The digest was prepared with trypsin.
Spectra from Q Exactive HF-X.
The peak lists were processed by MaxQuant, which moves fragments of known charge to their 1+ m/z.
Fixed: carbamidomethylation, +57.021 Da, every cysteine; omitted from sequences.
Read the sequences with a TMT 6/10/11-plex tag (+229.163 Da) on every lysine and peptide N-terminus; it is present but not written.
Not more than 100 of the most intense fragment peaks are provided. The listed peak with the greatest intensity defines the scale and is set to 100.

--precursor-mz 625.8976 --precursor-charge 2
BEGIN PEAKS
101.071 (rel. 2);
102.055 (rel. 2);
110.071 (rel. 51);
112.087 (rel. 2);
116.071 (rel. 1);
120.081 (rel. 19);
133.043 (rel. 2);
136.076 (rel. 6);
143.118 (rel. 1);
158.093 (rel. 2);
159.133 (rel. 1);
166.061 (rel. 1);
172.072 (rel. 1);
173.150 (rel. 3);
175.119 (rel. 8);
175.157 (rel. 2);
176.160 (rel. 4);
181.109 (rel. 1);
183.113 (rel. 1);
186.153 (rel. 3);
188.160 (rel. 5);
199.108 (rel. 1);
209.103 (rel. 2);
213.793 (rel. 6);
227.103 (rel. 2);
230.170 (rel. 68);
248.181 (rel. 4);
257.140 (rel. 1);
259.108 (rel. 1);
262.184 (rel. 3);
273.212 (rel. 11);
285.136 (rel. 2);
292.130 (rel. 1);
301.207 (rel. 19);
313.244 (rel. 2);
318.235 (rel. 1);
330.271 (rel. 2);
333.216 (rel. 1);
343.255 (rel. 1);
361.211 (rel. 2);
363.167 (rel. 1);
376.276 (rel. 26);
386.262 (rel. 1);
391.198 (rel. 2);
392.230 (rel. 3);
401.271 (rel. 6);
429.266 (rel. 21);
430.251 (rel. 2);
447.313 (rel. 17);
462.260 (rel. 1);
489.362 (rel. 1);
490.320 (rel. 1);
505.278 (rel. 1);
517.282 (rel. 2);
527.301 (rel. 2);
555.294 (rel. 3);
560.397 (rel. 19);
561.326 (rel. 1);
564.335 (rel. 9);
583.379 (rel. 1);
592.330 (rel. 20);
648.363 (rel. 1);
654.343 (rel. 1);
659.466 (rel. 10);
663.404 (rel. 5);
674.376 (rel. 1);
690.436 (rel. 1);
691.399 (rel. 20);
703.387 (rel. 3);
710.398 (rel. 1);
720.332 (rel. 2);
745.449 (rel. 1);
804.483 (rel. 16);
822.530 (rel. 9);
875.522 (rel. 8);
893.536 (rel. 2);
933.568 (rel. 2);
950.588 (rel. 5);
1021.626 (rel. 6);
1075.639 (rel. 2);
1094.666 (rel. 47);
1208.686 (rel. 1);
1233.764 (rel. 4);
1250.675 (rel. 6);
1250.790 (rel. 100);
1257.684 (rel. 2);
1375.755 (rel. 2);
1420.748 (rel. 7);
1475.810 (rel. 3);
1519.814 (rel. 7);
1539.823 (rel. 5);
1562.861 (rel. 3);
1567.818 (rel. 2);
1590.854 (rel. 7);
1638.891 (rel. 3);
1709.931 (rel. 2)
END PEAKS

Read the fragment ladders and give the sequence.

Precursor neutral mass is 1249.781 Da (m/z 625.8976, charge state 2+).

Series: y; read from: C-terminus; start: water plus a proton (19.018):
y1 376.276: +357.258 = K(+229.16)
y2 447.313: +71.037 = A
y3 560.397: +113.084 = L/I
y4 659.466: +99.069 = V
y5 822.530: +163.064 = Y
y6 950.588: +128.058 = Q
From the last y ion to the whole peptide (MH+): 300.20 = A with the terminal +229.16

b series | from N-terminus | start H+ (1.007):
b1 301.207: +300.200 = A with the terminal +229.16
b2 429.266: +128.059 = Q
b3 592.330: +163.064 = Y
b4 691.399: +99.069 = V
b5 804.483: +113.084 = L/I
b6 875.522: +71.039 = A
Step from the final b ion to the whole peptide (MH+ - H2O): 357.26 = K(+229.16)

Calculated mass 1249.780 Da; matched peptide AQYVLAK. The ladders do not distinguish L from I.

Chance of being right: 99%
Identified fragments: 101.071 [Q immonium], 136.076 [Y immonium], 230.170 [tag ion], 273.212 [a1+], 301.207 [b1+], 376.276 [y1+], 391.198 [QYV internal], 401.271 [a2+], 429.266 [b2+], 447.313 [y2+], 560.397 [y3+], 564.335 [a3+], 592.330 [b3+], 659.466 [y4+], 663.404 [a4+], 674.376 [b4-NH3+], 691.399 [b4+], 804.483 [b5+], 822.530 [y5+], 875.522 [b6+], 933.568 [y6-NH3+], 950.588 [y6+], 1250.790 [p+]